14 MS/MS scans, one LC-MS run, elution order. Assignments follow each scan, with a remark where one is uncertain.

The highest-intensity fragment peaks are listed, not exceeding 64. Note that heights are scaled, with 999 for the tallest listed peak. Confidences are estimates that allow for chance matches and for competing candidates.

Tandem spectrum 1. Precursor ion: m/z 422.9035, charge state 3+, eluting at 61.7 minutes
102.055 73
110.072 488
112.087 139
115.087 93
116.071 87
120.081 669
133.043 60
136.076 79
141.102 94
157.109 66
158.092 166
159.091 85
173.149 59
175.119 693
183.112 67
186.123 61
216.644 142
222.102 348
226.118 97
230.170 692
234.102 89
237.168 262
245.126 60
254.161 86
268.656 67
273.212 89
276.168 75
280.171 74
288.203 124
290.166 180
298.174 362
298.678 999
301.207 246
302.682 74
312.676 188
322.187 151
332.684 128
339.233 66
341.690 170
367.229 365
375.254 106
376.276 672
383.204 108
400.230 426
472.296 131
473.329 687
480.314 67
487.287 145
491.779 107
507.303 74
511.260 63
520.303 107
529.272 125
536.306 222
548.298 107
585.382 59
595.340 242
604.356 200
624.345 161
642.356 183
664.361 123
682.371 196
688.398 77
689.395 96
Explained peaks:
- y1, 175.119
- whole tag, 230.170
- imm(H), 110.072
- y3, 400.230
- b1, 301.207
- b3 2+, 312.676
- y5, 642.356
- y1-NH3, 158.092
- b3, 624.345
- b2, 487.287
- imm(R-NH3), 112.087
- y4, 529.272
- y3-NH3, 383.204
- a1, 273.212
- imm(W), 159.091
- imm(E), 102.055
- y1-H2O, 157.109
- y4-H2O, 511.260
Candidates:
1. [+229.1629]-AWHLEPQR picked at isotope +1	firm, 99%

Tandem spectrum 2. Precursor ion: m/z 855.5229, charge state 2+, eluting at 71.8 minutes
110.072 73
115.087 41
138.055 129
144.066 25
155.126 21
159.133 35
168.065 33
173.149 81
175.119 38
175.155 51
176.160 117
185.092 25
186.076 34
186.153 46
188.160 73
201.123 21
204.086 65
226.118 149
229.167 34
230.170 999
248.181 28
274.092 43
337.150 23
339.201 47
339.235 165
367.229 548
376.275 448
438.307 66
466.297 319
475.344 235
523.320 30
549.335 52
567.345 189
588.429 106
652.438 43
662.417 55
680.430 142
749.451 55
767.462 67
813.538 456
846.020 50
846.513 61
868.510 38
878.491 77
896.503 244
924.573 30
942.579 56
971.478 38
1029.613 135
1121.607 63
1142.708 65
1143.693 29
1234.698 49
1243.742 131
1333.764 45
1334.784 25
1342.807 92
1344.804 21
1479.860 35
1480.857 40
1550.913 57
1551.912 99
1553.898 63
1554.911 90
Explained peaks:
- whole tag, 230.170
- b1, 367.229
- y5, 813.538
- y1, 376.275
- b2, 466.297
- b6, 896.503
- y2, 475.344
- b3, 567.345
- a1, 339.235
- internal PQ, 226.118
- b4, 680.430
- y7, 1029.613
- y9, 1243.742
- y3, 588.429
- y10, 1342.807
- b6-H2O, 878.491
- imm(H), 110.072
- b5, 767.462
- a2, 438.307
- y8, 1142.708
- b8, 1121.607
- precursor-NH3 2+, 846.513
- y6, 942.579
- b5-H2O, 749.451
- b4-H2O, 662.417
- b3-H2O, 549.335
- precursor-H2O 2+, 846.020
- b9, 1234.698
- internal PQI, 339.201
- b10, 1333.764
- a4, 652.438
- a6, 868.510
- y6-H2O, 924.573
- internal VT, 201.123
Candidates:
1. [+229.1629]-HVTLSEPQIVK[+229.1629] picked at isotope +1	firm, 99%

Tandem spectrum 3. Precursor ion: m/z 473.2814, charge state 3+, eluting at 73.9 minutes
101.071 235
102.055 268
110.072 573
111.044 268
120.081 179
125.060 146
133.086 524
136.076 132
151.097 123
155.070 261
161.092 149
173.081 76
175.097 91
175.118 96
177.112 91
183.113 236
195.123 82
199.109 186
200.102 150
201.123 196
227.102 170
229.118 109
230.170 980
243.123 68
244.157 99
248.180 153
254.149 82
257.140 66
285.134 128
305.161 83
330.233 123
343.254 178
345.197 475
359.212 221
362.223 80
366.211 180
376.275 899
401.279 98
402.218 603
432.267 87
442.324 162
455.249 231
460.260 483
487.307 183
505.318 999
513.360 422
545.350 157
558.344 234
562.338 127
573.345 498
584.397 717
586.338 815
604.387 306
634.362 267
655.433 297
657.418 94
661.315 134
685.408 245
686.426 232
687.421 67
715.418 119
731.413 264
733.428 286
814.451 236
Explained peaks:
- y2, 505.318
- whole tag, 230.170
- y1, 376.275
- b3, 573.345
- b2, 460.260
- imm(E), 102.055
- y3, 634.362
- y4, 731.413
- b4, 686.426
- b1, 359.212
- y2-H2O, 487.307
- y4 2+, 366.211
- a3, 545.350
- y2-H2O 2+, 244.157
- a2, 432.267
Candidates:
1. [+229.1629]-ETILPEEK[+229.1629] picked at isotope +1	good, 90%

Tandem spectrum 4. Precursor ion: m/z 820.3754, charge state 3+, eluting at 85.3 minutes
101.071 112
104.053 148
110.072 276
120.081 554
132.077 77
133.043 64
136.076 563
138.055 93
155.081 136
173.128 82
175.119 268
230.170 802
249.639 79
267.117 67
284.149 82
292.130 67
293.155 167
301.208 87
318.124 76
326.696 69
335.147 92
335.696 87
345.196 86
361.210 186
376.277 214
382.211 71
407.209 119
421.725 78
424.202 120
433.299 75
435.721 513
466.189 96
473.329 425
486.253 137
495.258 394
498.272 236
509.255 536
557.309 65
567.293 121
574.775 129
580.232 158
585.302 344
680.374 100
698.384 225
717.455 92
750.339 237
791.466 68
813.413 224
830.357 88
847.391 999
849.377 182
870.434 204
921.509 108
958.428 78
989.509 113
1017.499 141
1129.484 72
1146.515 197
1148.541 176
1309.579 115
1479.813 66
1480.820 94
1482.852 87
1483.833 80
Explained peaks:
- y7, 847.391
- whole tag, 230.170
- imm(Y), 136.076
- imm(F), 120.081
- b7 2+, 509.255
- b6 2+, 435.721
- b3, 585.302
- imm(H), 110.072
- y1, 175.119
- y6, 750.339
- b2, 498.272
- b4, 698.384
- b5, 813.413
- b6, 870.434
- y10, 1146.515
- b1, 361.210
- b8, 1148.541
- b3 2+, 293.155
- y4, 580.232
- imm(M), 104.053
- b7, 1017.499
- internal PG, 155.081
- b8 2+, 574.775
- b3-H2O, 567.293
- y7 2+, 424.202
- b5 2+, 407.209
- y11, 1309.579
- a7, 989.509
- imm(Q), 101.071
- b4-H2O, 680.374
- y3, 466.189
- y2, 335.147
- y7-NH3, 830.357
- b3-H2O 2+, 284.149
- b2 2+, 249.639
- y8-NH3, 958.428
- y2-NH3, 318.124
- y10-NH3, 1129.484
- internal PGLN, 382.211
- a3, 557.309
- imm(C(cam)), 133.043
Candidates:
1. [+229.1629]-MHSIN[+0.9840]GFMYGNQPGLNMC[+57.0215]R picked at isotope +2	good, 90%

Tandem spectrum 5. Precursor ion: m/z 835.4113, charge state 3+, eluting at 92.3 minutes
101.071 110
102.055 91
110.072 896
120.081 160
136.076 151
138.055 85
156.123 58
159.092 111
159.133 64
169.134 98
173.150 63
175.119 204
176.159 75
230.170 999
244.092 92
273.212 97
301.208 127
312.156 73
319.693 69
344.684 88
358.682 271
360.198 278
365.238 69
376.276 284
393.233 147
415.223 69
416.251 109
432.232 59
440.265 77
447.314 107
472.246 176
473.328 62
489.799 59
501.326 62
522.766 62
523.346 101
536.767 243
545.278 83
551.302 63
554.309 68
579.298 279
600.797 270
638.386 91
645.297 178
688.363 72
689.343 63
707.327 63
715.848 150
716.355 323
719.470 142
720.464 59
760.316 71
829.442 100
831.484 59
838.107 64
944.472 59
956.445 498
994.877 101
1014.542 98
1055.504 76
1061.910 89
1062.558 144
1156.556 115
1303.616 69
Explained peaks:
- whole tag, 230.170
- imm(H), 110.072
- y8, 956.445
- b4, 716.355
- b3, 579.298
- b4 2+, 358.682
- b8 2+, 600.797
- b7 2+, 536.767
- y1, 175.119
- y5, 645.297
- b6 2+, 472.246
- imm(F), 120.081
- b10-H2O 2+, 715.848
- y10, 1156.556
- imm(Q), 101.071
- b5, 829.442
- internal NE, 244.092
- imm(E), 102.055
- y9, 1055.504
- internal PVD, 312.156
- a4, 688.363
- y6, 760.316
- y11, 1303.616
- b5 2+, 415.223
- a3, 551.302
- b2, 432.232
Candidates:
1. [+229.1629]-DSFHLNEQFTVPVDMMHAR picked at isotope +1	firm, 99%

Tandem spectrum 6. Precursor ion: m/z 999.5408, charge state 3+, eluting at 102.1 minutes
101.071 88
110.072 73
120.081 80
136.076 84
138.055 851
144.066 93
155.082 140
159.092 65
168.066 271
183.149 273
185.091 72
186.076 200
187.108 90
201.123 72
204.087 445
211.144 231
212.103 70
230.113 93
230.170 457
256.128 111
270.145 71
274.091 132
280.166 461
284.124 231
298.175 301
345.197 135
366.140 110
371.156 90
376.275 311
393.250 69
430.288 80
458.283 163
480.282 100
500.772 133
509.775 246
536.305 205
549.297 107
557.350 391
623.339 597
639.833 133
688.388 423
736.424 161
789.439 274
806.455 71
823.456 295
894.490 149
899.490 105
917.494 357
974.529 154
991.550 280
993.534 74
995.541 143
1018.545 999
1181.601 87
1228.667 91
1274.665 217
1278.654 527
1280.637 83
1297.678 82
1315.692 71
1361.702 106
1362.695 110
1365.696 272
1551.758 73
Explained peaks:
- b7, 1018.545
- y3, 623.339
- y10, 1278.654
- whole tag, 230.170
- b4, 688.388
- b3, 557.350
- b6, 917.494
- y1, 376.275
- y5, 823.456
- b5, 789.439
- y11, 1365.696
- internal PGE, 284.124
- y2, 536.305
- b2, 458.283
- y4, 736.424
- y6, 894.490
- y7, 995.541
- internal PG, 155.082
- b1, 345.197
- y10 2+, 639.833
- b6-H2O, 899.490
- internal TQ, 230.113
- internal SV, 187.108
- internal SPGE, 371.156
- imm(Q), 101.071
- y9, 1181.601
- a2, 430.288
- internal SP, 185.091
- internal LS, 201.123
- internal TQ-H2O, 212.103
Candidates:
1. [+229.1629]-DIVMTQTP[+15.9949]LSLSVSPGETASISC[+57.0215]K[+229.1629] picked at isotope +1	fair, 80%
2. [+229.1629]-DIVMTQTPLSLSVSP[+15.9949]GETASISC[+57.0215]K[+229.1629] picked at isotope +1	speculative, 5%
The peaks do not settle the modification site.

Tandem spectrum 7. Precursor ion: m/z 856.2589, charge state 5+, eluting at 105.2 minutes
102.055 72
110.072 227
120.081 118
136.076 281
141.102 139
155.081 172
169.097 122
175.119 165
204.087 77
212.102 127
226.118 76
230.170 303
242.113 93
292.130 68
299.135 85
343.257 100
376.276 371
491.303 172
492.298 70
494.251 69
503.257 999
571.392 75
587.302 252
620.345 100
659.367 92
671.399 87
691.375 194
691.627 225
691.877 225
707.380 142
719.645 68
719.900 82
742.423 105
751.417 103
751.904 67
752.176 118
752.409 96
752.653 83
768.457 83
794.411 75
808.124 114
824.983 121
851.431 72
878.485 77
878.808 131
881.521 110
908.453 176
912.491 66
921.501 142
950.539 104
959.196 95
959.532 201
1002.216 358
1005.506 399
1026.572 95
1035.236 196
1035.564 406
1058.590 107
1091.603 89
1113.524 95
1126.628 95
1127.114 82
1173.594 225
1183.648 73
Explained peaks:
- y8 2+, 503.257
- b25 3+ iso1, 1035.564
- y8, 1005.506
- y1, 376.276
- b24 3+, 1002.216
- whole tag, 230.170
- y10 2+, 587.302
- imm(H), 110.072
- y10, 1173.594
- b23 3+ iso1, 959.532
- b25 3+, 1035.236
- y7, 908.453
- y2, 491.303
- internal GP, 155.081
- y4, 707.380
- b22 3+, 921.501
- internal PA-CO, 141.102
- internal PN, 212.102
- internal PA, 169.097
- b12 2+, 824.983
- b19 3+, 808.124
- b13 2+, 881.521
- b17 3+, 751.417
- y3, 620.345
- b1, 343.257
- b23 3+, 959.196
- b17 2+, 1126.628
- b4, 671.399
- internal PGGS, 299.135
- b21 3+, 878.485
- internal PQ, 226.118
- y5, 794.411
- y6, 851.431
- imm(E), 102.055
- y8-H2O 2+, 494.251
Candidates:
1. [+229.1629]-LAQELRPQIQELLHSEHLGPNELEVPAPGGSSEDK[+229.1629] picked at isotope +1	good, 95%

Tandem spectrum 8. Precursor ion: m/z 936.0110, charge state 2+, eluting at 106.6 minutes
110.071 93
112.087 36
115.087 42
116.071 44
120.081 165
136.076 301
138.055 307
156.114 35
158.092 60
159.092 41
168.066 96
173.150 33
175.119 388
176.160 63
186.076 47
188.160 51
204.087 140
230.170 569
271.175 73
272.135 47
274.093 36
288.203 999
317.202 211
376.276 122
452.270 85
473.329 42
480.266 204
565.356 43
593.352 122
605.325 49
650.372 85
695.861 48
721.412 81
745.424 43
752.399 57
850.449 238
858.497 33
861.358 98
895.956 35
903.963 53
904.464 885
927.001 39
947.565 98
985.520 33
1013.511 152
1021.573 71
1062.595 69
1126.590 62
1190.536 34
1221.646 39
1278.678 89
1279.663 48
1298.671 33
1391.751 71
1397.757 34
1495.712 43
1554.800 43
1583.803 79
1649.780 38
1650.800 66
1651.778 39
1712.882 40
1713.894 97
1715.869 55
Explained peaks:
- y2, 288.203
- whole tag, 230.170
- y1, 175.119
- imm(Y), 136.076
- b6, 850.449
- b1, 317.202
- b2, 480.266
- b7, 1013.511
- b3, 593.352
- y12, 1278.678
- a2, 452.270
- b4, 650.372
- b5, 721.412
- b13, 1583.803
- y2-NH3, 271.175
- y13, 1391.751
- y9, 1021.573
- b8, 1126.590
- y1-NH3, 158.092
- y14, 1554.800
- a3, 565.356
- y7, 745.424
- y11, 1221.646
- precursor-H2O 2+, 927.001
- imm(R-NH3), 112.087
- b11, 1397.757
- a7, 985.520
- y8, 858.497
- b10, 1298.671
Candidates:
1. [+229.1629]-SYLGAEYITAVAN[+0.9840]LR	firm, 99%

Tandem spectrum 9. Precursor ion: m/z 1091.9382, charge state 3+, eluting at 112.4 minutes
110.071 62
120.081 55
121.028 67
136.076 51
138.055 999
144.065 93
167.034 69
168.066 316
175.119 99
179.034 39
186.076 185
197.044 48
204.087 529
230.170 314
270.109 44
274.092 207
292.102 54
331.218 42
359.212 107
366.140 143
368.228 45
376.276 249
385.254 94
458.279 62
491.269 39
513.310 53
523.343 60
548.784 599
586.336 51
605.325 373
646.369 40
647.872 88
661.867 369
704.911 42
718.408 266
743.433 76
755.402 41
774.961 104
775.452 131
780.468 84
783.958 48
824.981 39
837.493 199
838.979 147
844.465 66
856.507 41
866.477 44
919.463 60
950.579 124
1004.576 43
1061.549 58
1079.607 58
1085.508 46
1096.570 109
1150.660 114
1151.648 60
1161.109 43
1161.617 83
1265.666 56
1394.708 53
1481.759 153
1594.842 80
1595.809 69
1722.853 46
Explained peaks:
- b7 2+, 548.784
- b8 2+, 605.325
- b9 2+, 661.867
- whole tag, 230.170
- b10 2+, 718.408
- y8, 837.493
- y14, 1481.759
- b12 2+, 838.979
- y9, 950.579
- y11, 1150.660
- b7, 1096.570
- b11 2+, 774.961
- y1, 175.119
- y3, 385.254
- y7, 780.468
- b18 2+ iso1, 1161.617
- y15, 1594.842
- b5, 844.465
- imm(H), 110.071
- y10, 1079.607
- y12, 1265.666
- y4, 513.310
- y13, 1394.708
- y3-NH3, 368.228
- b18 2+, 1161.109
- b6 2+, 491.269
Candidates:
1. [+229.1629]-RDTIEHDLLLLQLSEDAELGPAVQPLR picked at isotope +3	firm, 99%

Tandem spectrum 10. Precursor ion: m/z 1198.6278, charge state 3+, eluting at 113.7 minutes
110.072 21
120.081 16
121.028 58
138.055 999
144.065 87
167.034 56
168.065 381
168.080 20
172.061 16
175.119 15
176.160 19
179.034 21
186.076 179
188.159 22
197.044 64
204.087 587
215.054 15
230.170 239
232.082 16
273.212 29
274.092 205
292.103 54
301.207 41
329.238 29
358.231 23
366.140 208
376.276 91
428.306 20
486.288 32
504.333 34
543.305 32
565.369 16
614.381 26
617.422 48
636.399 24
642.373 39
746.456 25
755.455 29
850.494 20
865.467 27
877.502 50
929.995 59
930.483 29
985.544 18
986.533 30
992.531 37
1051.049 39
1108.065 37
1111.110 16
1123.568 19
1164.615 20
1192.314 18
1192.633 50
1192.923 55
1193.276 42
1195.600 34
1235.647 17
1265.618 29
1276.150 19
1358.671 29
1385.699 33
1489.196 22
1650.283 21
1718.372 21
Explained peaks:
- whole tag, 230.170
- y1, 376.276
- b13 2+, 929.995
- precursor-NH3 3+, 1192.633
- y5, 877.502
- y3, 617.422
- b1, 301.207
- b5, 642.373
- b15 2+, 1051.049
- y6, 992.531
- b16 2+, 1108.065
- y2, 504.333
- b4, 543.305
- b3, 486.288
- b14 2+, 986.533
- b6, 755.455
- b21 2+, 1358.671
- y9, 1265.618
- a1, 273.212
- b12 2+, 865.467
- a5, 614.381
- y4, 746.456
- b2, 358.231
- b17 2+, 1164.615
- y7, 1123.568
- precursor-H2O 3+, 1192.314
- b8, 985.544
- b19 2+, 1235.647
- y15 2+, 1111.110
Candidates:
1. [+229.1629]-AGQGVLTEEEEK[+229.1629]ELENLAAMDMELQK[+229.1629] picked at isotope +1	firm, 99%

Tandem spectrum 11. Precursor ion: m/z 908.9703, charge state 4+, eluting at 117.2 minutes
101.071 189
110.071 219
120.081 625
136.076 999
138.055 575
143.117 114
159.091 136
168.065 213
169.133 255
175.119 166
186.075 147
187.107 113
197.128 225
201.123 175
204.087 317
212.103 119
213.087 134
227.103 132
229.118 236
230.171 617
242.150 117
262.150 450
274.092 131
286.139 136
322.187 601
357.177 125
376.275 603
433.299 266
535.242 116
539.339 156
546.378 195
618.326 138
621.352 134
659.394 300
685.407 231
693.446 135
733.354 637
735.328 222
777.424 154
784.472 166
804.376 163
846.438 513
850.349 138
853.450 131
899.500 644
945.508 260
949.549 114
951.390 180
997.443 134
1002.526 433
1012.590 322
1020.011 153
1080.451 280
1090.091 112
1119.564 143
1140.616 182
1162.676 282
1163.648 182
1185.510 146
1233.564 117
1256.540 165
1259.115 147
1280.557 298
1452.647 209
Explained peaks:
- imm(Y), 136.076
- b5, 733.354
- imm(F), 120.081
- whole tag, 230.171
- y2, 322.187
- b6, 846.438
- b8, 1002.526
- b7, 945.508
- y1, 175.119
- y11, 1256.540
- y10, 1185.510
- y18 2+, 1119.564
- b4, 618.326
- internal GID, 286.139
- y8, 997.443
- b16 2+, 1090.091
Candidates:
1. [+229.1629]-SSVDDLVGIDYSLLK[+229.1629]DPVASTSNLDMDFR picked at isotope +2	good, 90%

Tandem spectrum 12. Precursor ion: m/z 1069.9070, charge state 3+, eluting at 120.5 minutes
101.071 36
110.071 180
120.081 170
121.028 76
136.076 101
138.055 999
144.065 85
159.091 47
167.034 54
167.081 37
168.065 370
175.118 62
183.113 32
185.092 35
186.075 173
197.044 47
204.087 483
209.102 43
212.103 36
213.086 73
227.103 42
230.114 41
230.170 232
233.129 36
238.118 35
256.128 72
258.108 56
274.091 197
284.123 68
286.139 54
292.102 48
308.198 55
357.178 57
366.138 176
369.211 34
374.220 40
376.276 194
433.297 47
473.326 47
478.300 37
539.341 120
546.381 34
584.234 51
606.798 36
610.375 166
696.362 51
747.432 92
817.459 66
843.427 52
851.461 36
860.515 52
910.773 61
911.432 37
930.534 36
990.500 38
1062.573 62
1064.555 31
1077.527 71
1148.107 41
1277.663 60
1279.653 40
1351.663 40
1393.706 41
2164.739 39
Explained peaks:
- whole tag, 230.170
- y1, 376.276
- imm(H), 110.071
- y3, 610.375
- y2, 539.341
- imm(Y), 136.076
- y4, 747.432
- internal PSA, 256.128
- y7, 1062.573
- b4, 357.178
- internal ADA, 258.108
- b3, 286.139
- y5, 860.515
- y19 2+, 1148.107
- y4 2+, 374.220
- y14 2+, 851.461
- internal PSA-H2O, 238.118
- internal LPSA, 369.211
- b22-H2O 2+, 1064.555
Candidates:
1. VADALTTAVAHLDDLPSALSALSDLHAYK[+229.1629]	good, 90%

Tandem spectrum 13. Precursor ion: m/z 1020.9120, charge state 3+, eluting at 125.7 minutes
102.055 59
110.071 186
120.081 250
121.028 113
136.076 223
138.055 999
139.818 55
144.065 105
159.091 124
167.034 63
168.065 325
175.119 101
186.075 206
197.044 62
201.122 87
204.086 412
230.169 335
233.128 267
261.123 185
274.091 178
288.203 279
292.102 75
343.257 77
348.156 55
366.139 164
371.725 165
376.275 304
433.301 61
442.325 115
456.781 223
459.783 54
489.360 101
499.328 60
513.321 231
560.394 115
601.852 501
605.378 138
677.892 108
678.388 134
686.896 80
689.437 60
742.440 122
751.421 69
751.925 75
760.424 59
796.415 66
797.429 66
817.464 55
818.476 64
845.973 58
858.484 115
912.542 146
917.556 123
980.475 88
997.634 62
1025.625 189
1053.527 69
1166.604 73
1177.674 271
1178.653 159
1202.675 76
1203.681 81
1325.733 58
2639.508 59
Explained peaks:
- whole tag, 230.169
- y1, 376.275
- y8, 1177.674
- imm(F), 120.081
- b7 2+, 513.321
- b6 2+, 456.781
- imm(Y), 136.076
- b7, 1025.625
- imm(H), 110.071
- b4 2+, 371.725
- b6, 912.542
- b3, 605.378
- b10-H2O 2+ iso1, 678.388
- y6, 917.556
- b4, 742.440
- b2, 442.325
- y3, 560.394
- b13-H2O 2+, 858.484
- b10-H2O 2+, 677.892
- y2, 489.360
- b10 2+, 686.896
- b1, 343.257
- b11-H2O 2+ iso1, 751.925
- b11-H2O 2+, 751.421
- y5, 818.476
- a7, 997.634
- y4, 689.437
- imm(E), 102.055
- b11 2+, 760.424
- internal PYS, 348.156
Candidates:
1. [+229.1629]-LVYHLGLPYSFLTFPYVEEAIK[+229.1629] picked at isotope +3	firm, 99%

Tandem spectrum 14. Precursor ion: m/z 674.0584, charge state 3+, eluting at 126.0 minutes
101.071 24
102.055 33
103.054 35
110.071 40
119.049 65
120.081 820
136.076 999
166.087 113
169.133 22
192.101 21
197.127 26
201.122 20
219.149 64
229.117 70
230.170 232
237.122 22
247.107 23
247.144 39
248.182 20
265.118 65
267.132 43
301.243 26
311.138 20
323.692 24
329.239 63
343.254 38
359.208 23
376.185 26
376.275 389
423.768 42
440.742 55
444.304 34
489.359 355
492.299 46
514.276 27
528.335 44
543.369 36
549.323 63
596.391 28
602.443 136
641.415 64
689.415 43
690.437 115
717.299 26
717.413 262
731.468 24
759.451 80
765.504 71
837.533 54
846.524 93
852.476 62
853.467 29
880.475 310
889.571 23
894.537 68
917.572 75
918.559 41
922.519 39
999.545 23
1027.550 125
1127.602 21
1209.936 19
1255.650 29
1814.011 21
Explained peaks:
- imm(Y), 136.076
- imm(F), 120.081
- y1, 376.275
- y2, 489.359
- b6, 880.475
- b5, 717.413
- whole tag, 230.170
- y3, 602.443
- b7, 1027.550
- y4, 765.504
- internal VE, 229.117
- internal FV-CO, 219.149
- b3, 549.323
- b1, 329.239
- a6, 852.476
- b2, 492.299
- a5, 689.415
- internal FV, 247.144
- imm(E), 102.055
- b9, 1255.650
- internal FVE, 376.185
- a1, 301.243
- a7, 999.545
- internal YF, 311.138
- internal VE-CO, 201.122
Candidates:
1. [+229.1629]-VYGPAYFVEYLIK[+229.1629]	firm, 99%

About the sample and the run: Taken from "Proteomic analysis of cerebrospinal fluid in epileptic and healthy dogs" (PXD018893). The sample derives from Canis lupus familiaris. Recorded for this sample: material: cerebrospinal fluid. For digestion, trypsin was used. The mass spectrometer was Q Exactive Plus.